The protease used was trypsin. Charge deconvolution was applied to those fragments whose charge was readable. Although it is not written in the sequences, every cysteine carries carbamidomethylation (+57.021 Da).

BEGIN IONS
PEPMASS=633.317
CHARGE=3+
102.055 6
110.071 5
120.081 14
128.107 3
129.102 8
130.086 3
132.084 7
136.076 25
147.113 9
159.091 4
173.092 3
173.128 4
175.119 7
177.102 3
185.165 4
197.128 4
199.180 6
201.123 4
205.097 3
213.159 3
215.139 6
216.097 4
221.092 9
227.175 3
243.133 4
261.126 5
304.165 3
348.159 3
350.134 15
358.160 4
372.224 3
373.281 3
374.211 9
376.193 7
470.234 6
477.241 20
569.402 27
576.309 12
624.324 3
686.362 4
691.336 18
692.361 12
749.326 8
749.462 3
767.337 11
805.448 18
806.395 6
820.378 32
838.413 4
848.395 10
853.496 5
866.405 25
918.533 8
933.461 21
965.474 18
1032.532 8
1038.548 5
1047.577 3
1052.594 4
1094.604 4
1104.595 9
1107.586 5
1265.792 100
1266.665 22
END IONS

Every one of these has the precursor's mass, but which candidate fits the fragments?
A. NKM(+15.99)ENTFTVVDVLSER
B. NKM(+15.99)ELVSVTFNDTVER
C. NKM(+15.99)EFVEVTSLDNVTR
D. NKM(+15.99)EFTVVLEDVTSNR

Answer: D (NKM(+15.99)EFTVVLEDVTSNR). Compare the matched b and y ions: 2 for A, 2 for B, 1 for C and 11 for D.

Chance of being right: 0.99
Identified fragments: immonium E (102.055); immonium F (120.081); y1 (175.119); internal-LED (358.160); y3 (376.193); y4 (477.241); y5 (576.309); y6 (691.336); b6-H2O (749.326); b6 (767.337); y7 (820.378); a7 (838.413); b7-H2O (848.395); b7 (866.405); y8 (933.461); b8 (965.474); y9 (1032.532)